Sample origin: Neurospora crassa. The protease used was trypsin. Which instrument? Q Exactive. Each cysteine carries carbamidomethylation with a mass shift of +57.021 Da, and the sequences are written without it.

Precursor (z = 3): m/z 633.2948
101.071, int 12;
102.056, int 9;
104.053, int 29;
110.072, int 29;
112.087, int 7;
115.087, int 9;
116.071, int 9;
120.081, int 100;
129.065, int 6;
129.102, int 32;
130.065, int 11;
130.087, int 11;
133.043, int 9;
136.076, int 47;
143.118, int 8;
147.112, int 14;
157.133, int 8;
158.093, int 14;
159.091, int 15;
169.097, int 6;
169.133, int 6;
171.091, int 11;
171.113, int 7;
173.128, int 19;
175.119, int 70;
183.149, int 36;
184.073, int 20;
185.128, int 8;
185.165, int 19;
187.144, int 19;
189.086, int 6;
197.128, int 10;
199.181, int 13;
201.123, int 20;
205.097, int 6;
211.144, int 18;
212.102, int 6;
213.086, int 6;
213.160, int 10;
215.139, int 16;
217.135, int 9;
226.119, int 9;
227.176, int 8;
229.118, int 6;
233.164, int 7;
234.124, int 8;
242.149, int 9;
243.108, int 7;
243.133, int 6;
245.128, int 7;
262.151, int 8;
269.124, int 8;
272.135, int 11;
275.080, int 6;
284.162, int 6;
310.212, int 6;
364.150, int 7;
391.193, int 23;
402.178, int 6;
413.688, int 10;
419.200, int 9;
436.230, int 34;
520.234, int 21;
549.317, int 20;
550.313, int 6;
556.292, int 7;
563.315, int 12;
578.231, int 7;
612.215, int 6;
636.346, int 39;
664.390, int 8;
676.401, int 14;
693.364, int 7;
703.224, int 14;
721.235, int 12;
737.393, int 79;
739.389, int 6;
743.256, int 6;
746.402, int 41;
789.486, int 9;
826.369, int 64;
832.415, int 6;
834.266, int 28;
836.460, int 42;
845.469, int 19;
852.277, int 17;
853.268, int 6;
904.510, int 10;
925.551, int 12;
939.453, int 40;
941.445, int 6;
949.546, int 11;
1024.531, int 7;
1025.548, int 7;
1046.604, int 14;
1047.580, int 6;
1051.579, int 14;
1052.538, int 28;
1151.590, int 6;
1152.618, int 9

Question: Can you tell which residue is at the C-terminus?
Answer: Arginine, symbol R.

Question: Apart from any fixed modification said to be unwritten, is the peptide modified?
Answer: No reportable modification.

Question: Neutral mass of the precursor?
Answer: Using (m/z − 1.00728) × 3, the mass is 1896.863 Da.

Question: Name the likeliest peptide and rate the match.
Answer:
- AGTGCGGCMPLVTSIFNR [99%]

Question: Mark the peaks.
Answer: 101.07: a2, 104.05: M immonium, 112.09: R-NH3 immonium, 120.08: F immonium, 129.07: b2, 133.04: C(cam) immonium, 158.09: y1-NH3, 173.13: int(VT-CO), 175.12: y1, 183.15: int(PL-CO), 185.17: int(LV-CO), 189.09: int(TS), 201.12: int(VT), 211.14: int(PL), 212.10: b3-H2O, 213.16: int(LV), 269.12: b4-H2O, 272.14: y2-NH3, 275.08: int(GCG), 310.21: int(PLV), 419.20: y3-NH3, 436.23: y3, 549.32: y4, 636.35: y5, 703.22: b8-H2O, 721.24: b8, 737.39: y6, 826.37: y15-NH3^2+, 834.27: b9-H2O, 836.46: y7, 852.28: b9, 949.55: y8, 1046.60: y9

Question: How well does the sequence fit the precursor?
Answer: The expected m/z is 633.2954, making the error -1.0 ppm.

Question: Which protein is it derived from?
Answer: Nitrite reductase [NAD(P)H] (nit-6, P38681), residues 527 to 544.